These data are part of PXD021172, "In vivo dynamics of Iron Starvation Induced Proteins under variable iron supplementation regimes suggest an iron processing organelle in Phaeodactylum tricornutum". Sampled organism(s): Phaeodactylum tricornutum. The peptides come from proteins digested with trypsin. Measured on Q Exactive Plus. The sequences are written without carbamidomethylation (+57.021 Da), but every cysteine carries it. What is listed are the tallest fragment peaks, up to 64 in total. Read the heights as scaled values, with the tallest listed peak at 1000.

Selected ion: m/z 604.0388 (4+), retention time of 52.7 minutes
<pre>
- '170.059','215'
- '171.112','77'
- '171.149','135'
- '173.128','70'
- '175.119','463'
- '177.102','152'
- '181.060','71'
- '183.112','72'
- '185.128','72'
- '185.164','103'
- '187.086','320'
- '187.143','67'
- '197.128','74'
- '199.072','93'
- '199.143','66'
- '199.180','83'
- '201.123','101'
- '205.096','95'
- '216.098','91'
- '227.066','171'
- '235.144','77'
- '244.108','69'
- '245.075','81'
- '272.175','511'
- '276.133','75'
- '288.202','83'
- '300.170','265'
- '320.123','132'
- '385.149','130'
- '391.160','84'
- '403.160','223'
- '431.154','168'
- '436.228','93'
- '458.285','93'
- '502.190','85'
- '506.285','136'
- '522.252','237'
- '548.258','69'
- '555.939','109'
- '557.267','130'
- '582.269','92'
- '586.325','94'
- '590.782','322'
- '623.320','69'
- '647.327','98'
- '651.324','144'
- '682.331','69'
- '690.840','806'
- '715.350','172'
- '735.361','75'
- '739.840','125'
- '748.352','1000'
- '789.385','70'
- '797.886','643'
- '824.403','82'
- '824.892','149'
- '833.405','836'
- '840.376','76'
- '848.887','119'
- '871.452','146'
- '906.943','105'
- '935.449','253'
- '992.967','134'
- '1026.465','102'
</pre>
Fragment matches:
171.112: int. AV
173.128: int. SL-CO
175.119: y1
177.102: int. GF-CO
183.112: int. SL-H2O
201.123: int. SL
205.096: int. GF
227.066: int. ED-H2O
245.075: int. ED
272.175: a2
276.133: int. GFA
300.170: b2
320.123: int. DGF
391.160: int. DGFA
431.154: int. WED
436.228: y6^2+
522.252: y8^2+
555.939: y14^3+
582.269: y9-NH3^2+
590.782: y9^2+
647.327: y10^2+
682.331: y11-NH3^2+
690.840: y11^2+
715.350: y5
739.840: y12-NH3^2+
748.352: y12^2+
797.886: y13^2+
824.403: y14-H2O^2+
824.892: y14-NH3^2+
833.405: y14^2+
871.452: y6
906.943: y15^2+
935.449: y16^2+
992.967: y17^2+
1026.465: y8-NH3
Suggested sequence: LWEDGFAVDSLHGDRPQWER (prob. 0.99)
Calculated monoisotopic mass: 2412.1247 Da
Bond coverage: 14 of 19
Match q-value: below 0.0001
Protein: Helicase C-terminal domain-containing protein (PTTT1_LOCUS30320, A0A8J9SZ15)
Residues whose order the peaks leave open: L1-W2, G13-D14, P16-E19